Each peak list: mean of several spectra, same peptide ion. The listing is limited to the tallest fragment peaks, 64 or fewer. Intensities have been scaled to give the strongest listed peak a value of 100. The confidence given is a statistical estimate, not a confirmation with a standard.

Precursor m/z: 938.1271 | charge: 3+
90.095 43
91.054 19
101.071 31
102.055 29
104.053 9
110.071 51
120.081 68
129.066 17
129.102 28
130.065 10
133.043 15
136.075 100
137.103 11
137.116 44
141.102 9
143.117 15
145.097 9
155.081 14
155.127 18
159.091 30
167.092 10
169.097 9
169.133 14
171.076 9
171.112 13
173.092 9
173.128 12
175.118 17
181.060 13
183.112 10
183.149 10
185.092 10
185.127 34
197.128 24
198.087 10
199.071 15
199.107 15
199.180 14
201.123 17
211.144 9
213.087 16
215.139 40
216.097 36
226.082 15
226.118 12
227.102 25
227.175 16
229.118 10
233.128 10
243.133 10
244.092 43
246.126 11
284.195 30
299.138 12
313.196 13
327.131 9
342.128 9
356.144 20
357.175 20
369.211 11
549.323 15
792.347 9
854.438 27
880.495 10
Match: NELSQYGILPEEWGGESQFVHVSAK(+8)
Confidence: 90%
Other contenders: none
Modifications: a heavy SILAC label on K25
Cleavages seen: 6 of 24
Source protein: Translation initiation factor IF-2 (infB, P0A705)
Protein positions: 512-536
What each peak is: 101.071 imm Q, 102.055 imm E, 110.071 imm H, 120.081 imm F, 136.075 imm Y, 137.116 y1-H2O, 155.127 y1, 159.091 imm W, 216.097 a2, 226.082 b2-H2O, 244.092 b2, 284.195 int(GIL), 313.196 y3, 356.144 int(PEE), 357.175 b3, 549.323 y5, 792.347 b7

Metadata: The sample derives from Escherichia coli. Precursor fragmentation: HCD.